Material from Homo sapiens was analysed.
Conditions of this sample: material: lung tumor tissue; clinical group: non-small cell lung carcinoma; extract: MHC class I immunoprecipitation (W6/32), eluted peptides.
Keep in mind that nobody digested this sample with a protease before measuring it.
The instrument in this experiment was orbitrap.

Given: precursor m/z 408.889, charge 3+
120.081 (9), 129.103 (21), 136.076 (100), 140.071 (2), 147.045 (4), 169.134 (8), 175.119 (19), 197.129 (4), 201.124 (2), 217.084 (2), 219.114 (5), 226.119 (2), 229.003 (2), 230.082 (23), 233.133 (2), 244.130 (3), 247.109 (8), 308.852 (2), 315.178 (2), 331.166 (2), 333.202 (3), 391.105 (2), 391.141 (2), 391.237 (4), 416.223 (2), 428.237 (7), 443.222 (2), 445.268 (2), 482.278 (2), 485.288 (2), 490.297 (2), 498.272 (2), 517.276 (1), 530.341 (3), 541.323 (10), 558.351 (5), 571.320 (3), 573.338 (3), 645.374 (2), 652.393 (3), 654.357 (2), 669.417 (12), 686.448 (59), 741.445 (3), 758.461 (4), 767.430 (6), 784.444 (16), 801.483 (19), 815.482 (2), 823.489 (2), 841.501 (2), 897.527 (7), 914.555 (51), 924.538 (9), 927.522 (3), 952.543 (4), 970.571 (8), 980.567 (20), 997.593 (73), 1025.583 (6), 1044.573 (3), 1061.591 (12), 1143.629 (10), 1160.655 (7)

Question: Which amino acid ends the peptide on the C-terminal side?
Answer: R = arginine.

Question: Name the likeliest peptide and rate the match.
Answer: YM[Oxidation]LDKINRR
Est. probability: 99%
Other contenders: nothing close

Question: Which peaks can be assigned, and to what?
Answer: immonium Y 136.08; y1 175.12; DK internal 244.13; b2-CH4SO 247.11; y3-NH3 428.24; y3 445.27; y4-NH3 541.32; y4 558.35; y5-NH3 669.42; y5 686.45; y6-NH3 784.44; y6 801.48; y7-NH3 897.53; y7 914.56; y8-CH4SO 997.59; y8-NH3 1044.57; y8 1061.59

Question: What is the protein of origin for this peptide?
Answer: Translocating chain-associated membrane protein 1 (TRAM1, Q15629), residues 100 to 108.

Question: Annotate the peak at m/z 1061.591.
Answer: m/z 1061.591: y8, the last 8 residues (MLDKINRR), charge 1+.